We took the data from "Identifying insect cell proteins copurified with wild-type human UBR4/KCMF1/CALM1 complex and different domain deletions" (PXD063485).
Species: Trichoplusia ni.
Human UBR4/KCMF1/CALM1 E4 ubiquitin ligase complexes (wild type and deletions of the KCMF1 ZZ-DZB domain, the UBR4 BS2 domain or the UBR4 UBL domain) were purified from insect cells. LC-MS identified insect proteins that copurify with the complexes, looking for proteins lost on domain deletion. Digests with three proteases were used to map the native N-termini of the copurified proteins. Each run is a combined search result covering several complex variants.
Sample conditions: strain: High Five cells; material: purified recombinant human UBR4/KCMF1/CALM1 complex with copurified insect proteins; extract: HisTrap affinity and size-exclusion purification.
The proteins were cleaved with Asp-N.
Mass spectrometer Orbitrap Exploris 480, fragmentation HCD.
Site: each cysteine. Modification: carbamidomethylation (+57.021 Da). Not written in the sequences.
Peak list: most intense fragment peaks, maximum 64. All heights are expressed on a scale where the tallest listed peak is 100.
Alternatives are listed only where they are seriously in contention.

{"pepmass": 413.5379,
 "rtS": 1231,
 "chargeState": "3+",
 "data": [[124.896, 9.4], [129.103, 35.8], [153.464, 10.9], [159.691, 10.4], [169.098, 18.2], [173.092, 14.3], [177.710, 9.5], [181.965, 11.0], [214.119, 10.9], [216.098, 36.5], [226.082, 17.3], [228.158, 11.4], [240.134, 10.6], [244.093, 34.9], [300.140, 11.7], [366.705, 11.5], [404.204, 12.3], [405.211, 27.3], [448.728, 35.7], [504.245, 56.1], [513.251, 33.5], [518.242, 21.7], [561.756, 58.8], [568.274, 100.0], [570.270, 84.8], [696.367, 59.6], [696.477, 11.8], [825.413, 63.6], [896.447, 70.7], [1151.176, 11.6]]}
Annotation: 405.211 y3, 568.274 y4, 696.367 y5, 825.413 y6, 896.447 y7, 448.728 y7^2, 513.251 y8^2, 570.270 y9^2, 214.119 b2, 404.204 y6-18^2, 504.245 y8-18^2, 561.756 y9-17^2, 216.098 int. NE-28, 226.082 int. NE-18, 244.093 int. NE
What it could be:
  VNEAEKYRTE	almost certain
Modified residues: none | Monoisotopic mass: 1237.5939 Da | Precursor error: -1.6 ppm | Explained intensity: 77% | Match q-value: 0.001 | Observed mass: 1237.592 Da | Order not shown by the fragments: R8-E10